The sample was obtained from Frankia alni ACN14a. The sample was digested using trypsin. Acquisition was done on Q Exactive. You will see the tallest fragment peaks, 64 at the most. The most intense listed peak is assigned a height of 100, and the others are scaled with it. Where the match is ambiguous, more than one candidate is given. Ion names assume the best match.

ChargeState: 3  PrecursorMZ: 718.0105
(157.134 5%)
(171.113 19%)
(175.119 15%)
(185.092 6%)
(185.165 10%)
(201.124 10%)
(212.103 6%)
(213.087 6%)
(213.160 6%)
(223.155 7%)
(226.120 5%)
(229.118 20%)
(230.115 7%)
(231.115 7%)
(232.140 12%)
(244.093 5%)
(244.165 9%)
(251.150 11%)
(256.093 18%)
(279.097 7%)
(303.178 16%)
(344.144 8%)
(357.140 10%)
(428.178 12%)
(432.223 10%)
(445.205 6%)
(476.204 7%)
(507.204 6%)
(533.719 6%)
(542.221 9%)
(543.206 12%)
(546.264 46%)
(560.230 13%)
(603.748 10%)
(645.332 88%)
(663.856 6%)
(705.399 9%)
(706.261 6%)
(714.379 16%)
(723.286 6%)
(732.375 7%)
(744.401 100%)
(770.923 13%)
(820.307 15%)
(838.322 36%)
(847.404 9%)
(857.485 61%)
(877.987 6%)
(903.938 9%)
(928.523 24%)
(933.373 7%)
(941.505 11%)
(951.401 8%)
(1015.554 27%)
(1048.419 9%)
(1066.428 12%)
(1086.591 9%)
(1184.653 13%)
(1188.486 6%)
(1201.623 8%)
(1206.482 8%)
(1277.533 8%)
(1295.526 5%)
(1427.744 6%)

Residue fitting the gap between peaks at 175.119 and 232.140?
Gap 57.021: glycine (G), residue mass 57.021.

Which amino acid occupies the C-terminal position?
R = arginine.

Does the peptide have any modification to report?
None to report.

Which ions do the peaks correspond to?
175.119 = y1 +R, 232.140 = y2 +G, 303.178 = y3 +A, 432.223 = y4 +E, 546.264 = y5 +N, 645.332 = y6 +V, 744.401 = y7 +V, 857.485 = y8 +I, 928.523 = y9 +A, 1015.554 = y10 +S, 1086.591 = y11 +A, 1201.623 = y12 +D, 230.115 = b2 +QT, 445.205 = b5 +SGA, 560.230 = b6 +D, 838.322 = b8 +YD, 951.401 = b9 +L, 1066.428 = b10 +D, 212.103 = b2-H2O, 213.087 = b2-NH3, 357.140 = b4-NH3, 428.178 = b5-NH3, 542.221 = b6-H2O, 543.206 = b6-NH3, 820.307 = b8-H2O, 1048.419 = b10-H2O, 1206.482 = b12-H2O, 1277.533 = b13-H2O, 185.165 = int IV-CO, 201.124 = int DL-CO, 213.160 = int IV, 229.118 = int DL, 244.093 = int NE, 279.097 = int DY, 344.144 = int DLD

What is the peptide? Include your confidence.
QTSGADYDLDASAIVVNEAGR (confidence 99%)

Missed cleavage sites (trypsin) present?
Missed sites: 0.

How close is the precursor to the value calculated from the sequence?
Calc. m/z 718.0099, error +0.8 ppm.